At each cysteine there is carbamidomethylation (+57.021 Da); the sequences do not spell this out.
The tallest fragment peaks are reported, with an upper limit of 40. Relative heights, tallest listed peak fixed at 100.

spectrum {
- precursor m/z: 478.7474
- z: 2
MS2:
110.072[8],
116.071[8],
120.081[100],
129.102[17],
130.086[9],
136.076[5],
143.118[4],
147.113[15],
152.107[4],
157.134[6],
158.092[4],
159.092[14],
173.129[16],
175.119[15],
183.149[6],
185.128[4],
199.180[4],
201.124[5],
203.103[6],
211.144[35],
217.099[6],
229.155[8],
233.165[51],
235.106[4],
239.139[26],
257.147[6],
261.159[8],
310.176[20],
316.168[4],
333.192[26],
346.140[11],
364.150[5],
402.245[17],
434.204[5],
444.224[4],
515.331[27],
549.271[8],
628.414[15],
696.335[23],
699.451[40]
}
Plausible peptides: {"FIFSEWK": "fairly confident"}
Modifications: none
Monoisotopic mass: 955.4804 Da
Precursor mass error: -0.1 ppm
Cleavages seen: 4 of 6
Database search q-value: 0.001
Neutral mass: 955.480 Da
Ions assigned:
imm F 120.081
y1-H2O 129.102
y1-NH3 130.086
y1 147.113
imm W 159.092
internal FS-H2O 217.099
a2 233.165
internal FS 235.106
b2 261.159
y2-NH3 316.168
y2 333.192
internal FSE-H2O 346.140
internal FSE 364.150
y3-H2O 444.224
y4 549.271
y5 696.335

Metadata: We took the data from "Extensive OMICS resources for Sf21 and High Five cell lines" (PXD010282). Organisms in this study: Spodoptera frugiperda and Trichoplusia ni. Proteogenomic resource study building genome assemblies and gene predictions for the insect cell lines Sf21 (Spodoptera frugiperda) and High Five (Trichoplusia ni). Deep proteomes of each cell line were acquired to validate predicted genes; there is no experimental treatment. Sample details: strain: Sf21; material: cells; extract: tryptic peptides, high pH reversed-phase prefractionated; method: MaxQuant Andromeda peak list, HCD FTMS. The proteins had been digested by trypsin. Charge deconvolution was applied to those fragments whose charge was readable.